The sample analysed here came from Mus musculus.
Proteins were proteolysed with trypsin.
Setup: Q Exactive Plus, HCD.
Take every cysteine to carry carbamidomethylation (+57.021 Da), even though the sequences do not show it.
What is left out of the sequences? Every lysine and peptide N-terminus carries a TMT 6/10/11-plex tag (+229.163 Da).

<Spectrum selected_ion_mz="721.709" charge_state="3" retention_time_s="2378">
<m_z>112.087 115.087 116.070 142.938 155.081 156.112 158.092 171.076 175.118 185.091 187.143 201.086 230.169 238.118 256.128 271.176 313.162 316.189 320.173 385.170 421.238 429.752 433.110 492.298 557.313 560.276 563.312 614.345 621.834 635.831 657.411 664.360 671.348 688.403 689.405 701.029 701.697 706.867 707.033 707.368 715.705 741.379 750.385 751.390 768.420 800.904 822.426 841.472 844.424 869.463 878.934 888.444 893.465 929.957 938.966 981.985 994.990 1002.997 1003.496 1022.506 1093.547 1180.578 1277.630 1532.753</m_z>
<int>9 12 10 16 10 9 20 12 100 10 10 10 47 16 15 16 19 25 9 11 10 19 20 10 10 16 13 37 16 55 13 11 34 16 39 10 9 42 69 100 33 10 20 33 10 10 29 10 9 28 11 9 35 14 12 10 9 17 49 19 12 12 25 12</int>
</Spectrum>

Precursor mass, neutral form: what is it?
That works out to 2162.105 Da: (m/z − 1.00728) × 3.

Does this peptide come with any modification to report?
The answer is no.

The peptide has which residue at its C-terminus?
R = arginine.

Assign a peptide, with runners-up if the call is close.
GTSRPGTPSAEAASTSSTLR (0.99)

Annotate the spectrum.
175.118: y1; 563.312: y5; 664.360: y6; 751.390: y7; 822.426: y8; 893.465: y9; 1022.506: y10; 1093.547: y11; 1180.578: y12; 1277.630: y13; 1532.753: y16; 888.444: y18++; 938.966: y19++; 316.189: b4++; 635.831: b11++; 671.348: b12++; 706.867: b13++; 750.385: b14++; 800.904: b15++; 844.424: b16++; 158.092: y1-NH3; 271.176: y2-NH3; 614.345: b4-NH3; 768.420: b6-NH3; 869.463: b7-NH3; 741.379: b14-H2O++; 878.934: b17-H2O++; 929.957: b18-NH3++; 715.705: precursor-H2O+++; 155.081: internal PG; 185.091: internal PS; 201.086: internal AE; 238.118: internal PGT-H2O; 256.128: internal PGT; 385.170: internal PSAE; 112.087: imm. R-NH3; 230.169: whole tag

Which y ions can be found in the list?
y1, y5, y6, y7, y8, y9, y10, y11, y12, y13, y16, y18 and y19.

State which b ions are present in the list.
b4, b11, b12, b13, b14, b15 and b16.